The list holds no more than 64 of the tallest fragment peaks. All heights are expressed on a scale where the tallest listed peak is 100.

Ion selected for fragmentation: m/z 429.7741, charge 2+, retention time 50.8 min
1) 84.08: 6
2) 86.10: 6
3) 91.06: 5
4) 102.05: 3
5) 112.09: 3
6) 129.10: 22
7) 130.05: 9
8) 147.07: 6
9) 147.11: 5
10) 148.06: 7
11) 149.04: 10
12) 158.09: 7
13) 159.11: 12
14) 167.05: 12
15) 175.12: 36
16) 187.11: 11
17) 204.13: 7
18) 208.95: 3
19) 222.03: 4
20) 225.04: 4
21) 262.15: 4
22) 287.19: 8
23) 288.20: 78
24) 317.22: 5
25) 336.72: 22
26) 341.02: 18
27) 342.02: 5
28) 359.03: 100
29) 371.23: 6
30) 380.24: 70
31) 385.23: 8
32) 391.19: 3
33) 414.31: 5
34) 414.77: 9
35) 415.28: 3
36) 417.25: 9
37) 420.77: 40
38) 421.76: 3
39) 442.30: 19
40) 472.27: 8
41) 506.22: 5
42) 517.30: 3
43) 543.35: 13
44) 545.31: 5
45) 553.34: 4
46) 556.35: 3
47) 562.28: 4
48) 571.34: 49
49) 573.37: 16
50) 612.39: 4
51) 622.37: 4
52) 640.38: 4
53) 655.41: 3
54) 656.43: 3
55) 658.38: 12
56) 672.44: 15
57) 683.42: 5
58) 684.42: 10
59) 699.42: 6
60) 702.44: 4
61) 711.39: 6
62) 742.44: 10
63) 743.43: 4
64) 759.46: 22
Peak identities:
y2	288.20
y7^2	380.24
b6	571.34
prec-H2O^2	420.77
y1	175.12
y6^2	336.72
y7	759.46
y5	573.37
y6	672.44
a6	543.35
a2	159.11
b2	187.11
y7-NH3	742.44
b7	684.42
y5^2	287.19
y1-NH3	158.09
y7-H2O^2	371.23
imm(L/I)	86.10
b6-H2O	553.34
y5-NH3	556.35
imm(R-NH3)	112.09
y6-NH3	655.41
a7	656.43
Rank 1: VSVLTALR
ID confidence: 85%
Runners-up: something else (15%)
PTMs: none | Molecular formula: C38H71N11O11 | Theoretical neutral mass: 857.5335 Da | Precursor mass error: +0.2 ppm | Matched intensity: 55% | Bonds covered: 5 of 7 | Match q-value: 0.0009 | Order not fixed by the main ion series: L4-A6

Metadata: The sample: organism: Saccharomyces cerevisiae. Peptides were generated by digestion with trypsin. Fragmentation was done with HCD.